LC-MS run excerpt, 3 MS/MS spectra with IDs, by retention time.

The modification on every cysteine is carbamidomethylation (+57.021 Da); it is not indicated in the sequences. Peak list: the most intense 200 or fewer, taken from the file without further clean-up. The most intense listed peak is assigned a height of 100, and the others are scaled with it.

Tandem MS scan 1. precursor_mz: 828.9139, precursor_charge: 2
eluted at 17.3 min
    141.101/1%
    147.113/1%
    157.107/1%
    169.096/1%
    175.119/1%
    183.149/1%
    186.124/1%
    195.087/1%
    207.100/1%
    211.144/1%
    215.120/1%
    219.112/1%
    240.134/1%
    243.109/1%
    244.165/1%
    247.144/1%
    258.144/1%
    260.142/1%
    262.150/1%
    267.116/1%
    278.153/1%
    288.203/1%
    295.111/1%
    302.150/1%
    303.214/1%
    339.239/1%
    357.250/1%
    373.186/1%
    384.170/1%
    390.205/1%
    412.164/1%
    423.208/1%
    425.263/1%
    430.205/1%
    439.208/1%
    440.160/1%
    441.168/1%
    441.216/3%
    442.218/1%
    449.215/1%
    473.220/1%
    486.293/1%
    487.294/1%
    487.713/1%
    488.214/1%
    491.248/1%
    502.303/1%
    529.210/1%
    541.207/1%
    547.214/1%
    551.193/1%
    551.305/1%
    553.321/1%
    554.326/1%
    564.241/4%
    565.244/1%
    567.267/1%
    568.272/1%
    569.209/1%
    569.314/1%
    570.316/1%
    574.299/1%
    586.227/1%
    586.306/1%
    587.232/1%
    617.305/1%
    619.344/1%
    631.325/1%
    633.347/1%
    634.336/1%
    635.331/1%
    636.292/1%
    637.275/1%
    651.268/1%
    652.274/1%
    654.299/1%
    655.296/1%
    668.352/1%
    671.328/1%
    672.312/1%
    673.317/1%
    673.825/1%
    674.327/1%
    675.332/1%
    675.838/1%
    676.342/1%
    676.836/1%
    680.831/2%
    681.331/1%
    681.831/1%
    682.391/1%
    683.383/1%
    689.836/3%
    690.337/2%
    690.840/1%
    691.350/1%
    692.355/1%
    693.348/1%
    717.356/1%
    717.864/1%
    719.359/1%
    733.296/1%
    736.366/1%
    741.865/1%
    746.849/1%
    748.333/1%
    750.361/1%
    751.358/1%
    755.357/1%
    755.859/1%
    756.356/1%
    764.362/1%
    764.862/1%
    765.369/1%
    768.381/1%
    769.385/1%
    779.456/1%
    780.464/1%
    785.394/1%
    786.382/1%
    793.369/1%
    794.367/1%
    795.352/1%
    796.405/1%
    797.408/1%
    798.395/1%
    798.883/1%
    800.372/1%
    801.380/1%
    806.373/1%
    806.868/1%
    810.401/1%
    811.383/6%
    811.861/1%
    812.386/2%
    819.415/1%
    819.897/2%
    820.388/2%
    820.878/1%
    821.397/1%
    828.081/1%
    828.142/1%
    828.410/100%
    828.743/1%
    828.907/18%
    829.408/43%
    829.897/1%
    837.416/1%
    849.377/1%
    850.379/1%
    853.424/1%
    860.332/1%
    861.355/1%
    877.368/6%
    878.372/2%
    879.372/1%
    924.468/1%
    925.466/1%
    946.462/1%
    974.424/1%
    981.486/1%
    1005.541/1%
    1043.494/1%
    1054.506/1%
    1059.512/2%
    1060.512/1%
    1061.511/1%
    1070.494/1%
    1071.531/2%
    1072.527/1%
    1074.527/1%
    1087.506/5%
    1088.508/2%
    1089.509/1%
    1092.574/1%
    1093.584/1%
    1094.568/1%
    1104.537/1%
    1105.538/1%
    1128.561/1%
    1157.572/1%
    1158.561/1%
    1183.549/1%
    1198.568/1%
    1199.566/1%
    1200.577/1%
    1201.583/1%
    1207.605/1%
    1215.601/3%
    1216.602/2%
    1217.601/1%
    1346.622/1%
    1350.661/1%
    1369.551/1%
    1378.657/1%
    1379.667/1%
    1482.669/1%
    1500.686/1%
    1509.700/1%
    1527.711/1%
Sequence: RYEDSPEPIKYMK picked at isotope +1 0.99
Elemental formula: C74H114N18O23S
Matched intensity: 64%
Residues whose order the peaks leave open: Y2-E3
Labelled peaks:
m/z 828.410: precursor^2
m/z 828.907: precursor^2+i
m/z 877.368: b(7)
m/z 1087.506: b(9)
m/z 564.241: b(4)
m/z 689.836: b(11)^2
m/z 1215.601: b(10)
m/z 441.216: y(3)
m/z 878.372: b(7)+i
m/z 690.337: b(11)^2+i
m/z 1088.508: b(9)+i
m/z 1059.512: a(9)
m/z 1216.602: b(10)+i
m/z 819.897: precursor-NH3^2
m/z 680.831: b(11)-H2O^2
m/z 278.153: y(2)
m/z 569.314: y(4)
m/z 147.113: y(1)
m/z 1092.574: y(9)
m/z 1060.512: a(9)+i
m/z 681.331: b(11)-H2O^2+i
m/z 779.456: y(6)
m/z 755.859: b(12)^2+i
m/z 755.357: b(12)^2
m/z 690.840: b(11)^2+2i
m/z 565.244: b(4)+i
m/z 339.239: internal-PIK
m/z 1093.584: y(9)+i
m/z 849.377: a(7)
m/z 651.268: b(5)
m/z 442.218: y(3)+i
m/z 1089.509: b(9)+2i
m/z 1378.657: b(11)
m/z 1217.601: b(10)+2i
m/z 633.347: internal-PIKYM
m/z 183.149: internal-PI-CO
m/z 879.372: b(7)+2i
m/z 780.464: y(6)+i
m/z 502.303: internal-PIKY
m/z 267.116: internal-YM-CO
m/z 756.356: b(12)^2+2i
m/z 1379.667: b(11)+i
m/z 570.316: y(4)+i
m/z 211.144: internal-PI
m/z 750.361: y(12)^2
m/z 487.713: b(8)^2
m/z 423.208: y(3)-H2O
m/z 449.215: b(3)
m/z 1198.568: b(10)-NH3
m/z 681.831: b(11)-H2O^2+2i
m/z 850.379: a(7)+i
m/z 974.424: b(8)
m/z 1350.661: a(11)
m/z 1199.566: b(10)-NH3+i
m/z 547.214: b(4)-NH3
m/z 295.111: internal-YM
m/z 1061.511: a(9)+2i
m/z 260.142: y(2)-H2O
m/z 1005.541: y(8)
m/z 652.274: b(5)+i
m/z 1482.669: y(12)-NH3
m/z 1509.700: b(12)
m/z 488.214: b(8)^2+i
m/z 1207.605: y(10)
m/z 746.849: b(12)-NH3^2
m/z 748.333: b(6)
m/z 682.391: y(5)

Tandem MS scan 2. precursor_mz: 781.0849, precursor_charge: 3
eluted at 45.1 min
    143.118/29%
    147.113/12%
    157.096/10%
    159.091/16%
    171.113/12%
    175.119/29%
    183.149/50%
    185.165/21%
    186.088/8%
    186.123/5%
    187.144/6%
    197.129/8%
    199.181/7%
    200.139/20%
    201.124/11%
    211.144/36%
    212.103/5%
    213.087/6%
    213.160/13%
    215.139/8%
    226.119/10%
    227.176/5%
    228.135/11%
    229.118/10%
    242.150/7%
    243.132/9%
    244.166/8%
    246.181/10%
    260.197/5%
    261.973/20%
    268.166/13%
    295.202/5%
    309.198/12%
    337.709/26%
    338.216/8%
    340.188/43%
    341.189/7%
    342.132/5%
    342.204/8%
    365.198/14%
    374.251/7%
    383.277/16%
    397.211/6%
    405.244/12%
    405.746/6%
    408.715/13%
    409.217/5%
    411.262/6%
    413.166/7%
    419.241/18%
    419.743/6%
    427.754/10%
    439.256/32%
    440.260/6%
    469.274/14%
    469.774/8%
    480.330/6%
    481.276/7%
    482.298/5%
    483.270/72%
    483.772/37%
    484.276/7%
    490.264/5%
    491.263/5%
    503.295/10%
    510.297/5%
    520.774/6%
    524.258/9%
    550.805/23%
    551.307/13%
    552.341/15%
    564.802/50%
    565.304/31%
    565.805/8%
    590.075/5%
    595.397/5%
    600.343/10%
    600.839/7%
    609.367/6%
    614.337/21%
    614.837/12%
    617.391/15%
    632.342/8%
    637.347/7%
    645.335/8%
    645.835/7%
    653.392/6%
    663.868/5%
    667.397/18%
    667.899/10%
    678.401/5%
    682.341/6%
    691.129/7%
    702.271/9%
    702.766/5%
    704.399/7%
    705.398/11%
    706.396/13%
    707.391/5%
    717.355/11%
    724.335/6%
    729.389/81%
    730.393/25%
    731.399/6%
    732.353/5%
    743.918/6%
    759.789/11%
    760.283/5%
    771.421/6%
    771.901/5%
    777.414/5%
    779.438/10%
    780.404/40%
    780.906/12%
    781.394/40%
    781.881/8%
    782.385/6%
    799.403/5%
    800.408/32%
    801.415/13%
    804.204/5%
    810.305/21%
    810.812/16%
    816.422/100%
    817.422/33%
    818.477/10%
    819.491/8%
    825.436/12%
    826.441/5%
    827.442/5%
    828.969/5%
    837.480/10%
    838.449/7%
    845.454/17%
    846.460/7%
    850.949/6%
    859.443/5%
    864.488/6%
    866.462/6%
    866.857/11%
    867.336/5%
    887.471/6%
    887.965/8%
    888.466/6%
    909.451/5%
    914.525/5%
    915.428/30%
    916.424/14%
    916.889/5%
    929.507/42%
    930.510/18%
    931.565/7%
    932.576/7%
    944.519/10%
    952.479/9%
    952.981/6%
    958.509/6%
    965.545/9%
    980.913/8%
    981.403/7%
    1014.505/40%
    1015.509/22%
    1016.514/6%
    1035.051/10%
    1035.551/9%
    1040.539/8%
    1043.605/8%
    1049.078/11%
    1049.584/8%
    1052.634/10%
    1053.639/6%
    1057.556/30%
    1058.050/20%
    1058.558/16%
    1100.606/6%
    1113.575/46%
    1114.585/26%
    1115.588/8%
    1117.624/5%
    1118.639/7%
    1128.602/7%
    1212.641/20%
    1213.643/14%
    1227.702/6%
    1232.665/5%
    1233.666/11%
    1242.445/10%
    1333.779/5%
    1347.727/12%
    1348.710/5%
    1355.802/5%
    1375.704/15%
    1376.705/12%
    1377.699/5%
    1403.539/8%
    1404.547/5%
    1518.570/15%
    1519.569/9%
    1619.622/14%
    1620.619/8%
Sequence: RLLPHGYQYVVVDYLWYR picked at isotope +1 0.99
Elemental formula: C114H162N28O26
Matched intensity: 27%
Residues whose order the peaks leave open: R1-L3, V12-D13, W16-Y17
Labelled peaks:
m/z 483.270: b(8)^2
m/z 564.802: b(9)^2
m/z 1113.575: y(8)
m/z 1014.505: y(7)
m/z 483.772: b(8)^2+i
m/z 800.408: y(5)
m/z 565.304: b(9)^2+i
m/z 175.119: y(1)
m/z 1114.585: y(8)+i
m/z 337.709: b(6)^2
m/z 1015.509: y(7)+i
m/z 614.337: b(10)^2
m/z 1212.641: y(9)
m/z 419.241: b(7)^2
m/z 383.277: b(3)
m/z 159.091: imm. W
m/z 617.391: b(5)
m/z 1375.704: y(10)
m/z 1213.643: y(9)+i
m/z 801.415: y(5)+i
m/z 309.198: b(5)^2
m/z 1376.705: y(10)+i
m/z 614.837: b(10)^2+i
m/z 837.480: b(7)
m/z 524.258: y(3)
m/z 565.805: b(9)^2+2i
m/z 1115.588: y(8)+2i
m/z 704.399: b(12)-H2O^2
m/z 637.347: y(4)
m/z 484.276: b(8)^2+2i
m/z 1128.602: b(9)
m/z 1016.514: y(7)+2i
m/z 480.330: b(4)
m/z 1100.606: a(9)
m/z 419.743: b(7)^2+i
m/z 663.868: b(11)^2
m/z 490.264: internal-QYVV
m/z 1377.699: y(10)+2i

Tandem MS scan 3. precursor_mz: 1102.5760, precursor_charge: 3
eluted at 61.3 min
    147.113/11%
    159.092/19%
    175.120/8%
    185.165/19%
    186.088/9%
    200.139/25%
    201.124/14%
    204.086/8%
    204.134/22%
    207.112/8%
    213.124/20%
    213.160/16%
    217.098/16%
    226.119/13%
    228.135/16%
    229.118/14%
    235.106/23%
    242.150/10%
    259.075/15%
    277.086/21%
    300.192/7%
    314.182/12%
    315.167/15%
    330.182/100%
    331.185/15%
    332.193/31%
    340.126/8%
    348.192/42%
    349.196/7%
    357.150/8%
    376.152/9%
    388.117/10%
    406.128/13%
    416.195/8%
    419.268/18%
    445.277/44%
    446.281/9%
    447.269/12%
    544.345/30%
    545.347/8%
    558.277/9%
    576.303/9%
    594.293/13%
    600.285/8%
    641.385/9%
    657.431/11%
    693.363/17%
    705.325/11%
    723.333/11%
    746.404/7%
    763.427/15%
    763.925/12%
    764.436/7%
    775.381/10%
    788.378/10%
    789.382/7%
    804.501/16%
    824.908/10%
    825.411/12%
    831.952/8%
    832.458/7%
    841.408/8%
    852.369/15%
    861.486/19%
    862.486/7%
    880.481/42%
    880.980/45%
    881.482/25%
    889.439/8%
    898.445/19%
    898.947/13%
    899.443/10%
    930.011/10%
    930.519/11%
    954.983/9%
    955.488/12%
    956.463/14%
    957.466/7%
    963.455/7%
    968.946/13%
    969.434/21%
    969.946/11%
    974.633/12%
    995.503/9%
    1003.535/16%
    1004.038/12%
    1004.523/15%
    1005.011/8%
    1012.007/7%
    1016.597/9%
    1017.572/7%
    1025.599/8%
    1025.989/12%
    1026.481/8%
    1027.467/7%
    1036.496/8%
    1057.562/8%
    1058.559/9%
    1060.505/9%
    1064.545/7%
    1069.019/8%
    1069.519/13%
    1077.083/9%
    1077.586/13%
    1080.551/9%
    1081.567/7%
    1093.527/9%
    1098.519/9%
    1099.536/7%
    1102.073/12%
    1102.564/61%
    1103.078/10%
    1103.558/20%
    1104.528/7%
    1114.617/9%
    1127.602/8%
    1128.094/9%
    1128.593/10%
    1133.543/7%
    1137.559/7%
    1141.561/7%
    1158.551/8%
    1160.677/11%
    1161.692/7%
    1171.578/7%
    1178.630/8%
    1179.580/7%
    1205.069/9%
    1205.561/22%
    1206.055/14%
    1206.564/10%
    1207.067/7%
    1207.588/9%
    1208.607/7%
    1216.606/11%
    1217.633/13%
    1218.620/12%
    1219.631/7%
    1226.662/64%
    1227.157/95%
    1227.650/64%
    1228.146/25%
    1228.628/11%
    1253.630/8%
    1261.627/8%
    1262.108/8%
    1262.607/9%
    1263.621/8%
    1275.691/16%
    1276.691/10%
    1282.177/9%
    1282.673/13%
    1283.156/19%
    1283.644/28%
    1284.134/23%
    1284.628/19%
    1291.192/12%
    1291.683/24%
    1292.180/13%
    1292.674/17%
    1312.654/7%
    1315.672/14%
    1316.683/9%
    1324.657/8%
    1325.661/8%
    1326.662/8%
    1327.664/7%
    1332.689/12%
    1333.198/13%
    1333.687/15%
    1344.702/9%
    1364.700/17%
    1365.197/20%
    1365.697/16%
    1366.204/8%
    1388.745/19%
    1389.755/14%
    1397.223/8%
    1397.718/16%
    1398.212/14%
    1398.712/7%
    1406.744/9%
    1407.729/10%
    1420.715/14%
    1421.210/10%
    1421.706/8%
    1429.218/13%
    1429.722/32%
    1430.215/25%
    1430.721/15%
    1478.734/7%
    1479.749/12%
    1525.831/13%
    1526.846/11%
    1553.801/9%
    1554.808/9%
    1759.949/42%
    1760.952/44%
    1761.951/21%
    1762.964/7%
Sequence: FSLVEM[+15.9949]EPTTFFVPHHLDADAVFIVLQGK picked at isotope +2 0.99
Elemental formula: C155H231N35O43S
Matched intensity: 59%
Residues whose order the peaks leave open: F1-S2, P8-T9, H16-L17, A19-V22
Labelled peaks:
m/z 330.182: b(3)-H2O
m/z 1227.157: y(22)^2+i
m/z 1226.662: y(22)^2
m/z 1227.650: y(22)^2+2i
m/z 880.980: y(16)^2+i
m/z 1760.952: y(16)+i
m/z 445.277: y(4)
m/z 880.481: y(16)^2
m/z 348.192: b(3)
m/z 1759.949: y(16)
m/z 1429.722: y(25)^2+i
m/z 332.193: y(3)
m/z 544.345: y(5)
m/z 1228.146: y(22)^2+3i
m/z 881.482: y(16)^2+2i
m/z 1430.215: y(25)^2+2i
m/z 1291.683: y(23)^2+i
m/z 235.106: b(2)
m/z 204.134: y(2)
m/z 1761.951: y(16)+2i
m/z 277.086: internal-EM[+15.9949]
m/z 1365.197: y(24)^2+i
m/z 185.165: internal-LV-CO
m/z 419.268: a(4)
m/z 1292.674: y(23)^2+3i
m/z 1364.700: y(24)^2
m/z 693.363: internal-PTTFFV
m/z 1275.691: y(12)
m/z 1365.697: y(24)^2+2i
m/z 804.501: y(7)
m/z 1003.535: y(18)^2
m/z 217.098: b(2)-H2O
m/z 213.160: internal-LV
m/z 1397.718: y(25)-CH4SO^2+i
m/z 331.185: b(3)-H2O+i
m/z 259.075: internal-EM[+15.9949]-H2O
m/z 763.427: y(14)^2
m/z 852.369: b(7)
m/z 315.167: y(3)-NH3
m/z 1430.721: y(25)^2+3i
m/z 1420.715: y(25)-NH3^2
m/z 201.124: internal-SL
m/z 1398.212: y(25)-CH4SO^2+2i
m/z 229.118: internal-VE
m/z 1217.633: y(22)-H2O^2
m/z 1077.586: y(19)^2+i
m/z 1429.218: y(25)^2
m/z 1525.831: y(14)
m/z 594.293: internal-PTTFF
m/z 1282.673: y(23)-H2O^2+i
m/z 1333.198: y(24)-CH4SO^2+i
m/z 406.128: internal-EM[+15.9949]E
m/z 1292.180: y(23)^2+2i
m/z 447.269: b(4)
m/z 1291.192: y(23)^2
m/z 314.182: y(3)-H2O
m/z 1332.689: y(24)-CH4SO^2
m/z 763.925: y(14)^2+i
m/z 1004.038: y(18)^2+i
m/z 723.333: b(6)
m/z 930.519: y(17)^2+i
m/z 1526.846: y(14)+i
m/z 705.325: b(6)-H2O
m/z 657.431: y(6)
m/z 1160.677: y(11)
m/z 147.113: y(1)
m/z 1421.210: y(25)-NH3^2+i
m/z 788.378: b(7)-CH4SO
m/z 242.150: internal-LQ
m/z 1276.691: y(12)+i
m/z 930.011: y(17)^2
m/z 388.117: internal-EM[+15.9949]E-H2O
m/z 1128.593: y(20)^2+2i
m/z 576.303: b(5)
m/z 1077.083: y(19)^2
m/z 376.152: internal-VEM[+15.9949]
m/z 446.281: y(4)+i
m/z 1282.177: y(23)-H2O^2
m/z 186.088: internal-QG
m/z 1128.094: y(20)^2+i
m/z 207.112: a(2)
m/z 1397.223: y(25)-CH4SO^2
m/z 1421.706: y(25)-NH3^2+2i
m/z 831.952: y(15)^2
m/z 1366.204: y(24)^2+3i
m/z 545.347: y(5)+i
m/z 1127.602: y(20)^2
m/z 349.196: b(3)+i
m/z 1762.964: y(16)+3i
m/z 300.192: internal-SLV
m/z 1398.712: y(25)-CH4SO^2+3i
m/z 832.458: y(15)^2+i
m/z 1478.734: y(26)^2
m/z 789.382: b(7)-CH4SO+i

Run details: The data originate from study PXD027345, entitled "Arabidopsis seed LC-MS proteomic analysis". Taxonomy: Arabidopsis thaliana. Recorded for this sample: strain: Columbia-0; material: germinating seeds; genotype: wild type; extract: total protein, chloroform/methanol precipitation, tryptic digest. The enzyme used for digestion was trypsin. Peptides were fragmented with HCD and the spectra were recorded on Q Exactive HF.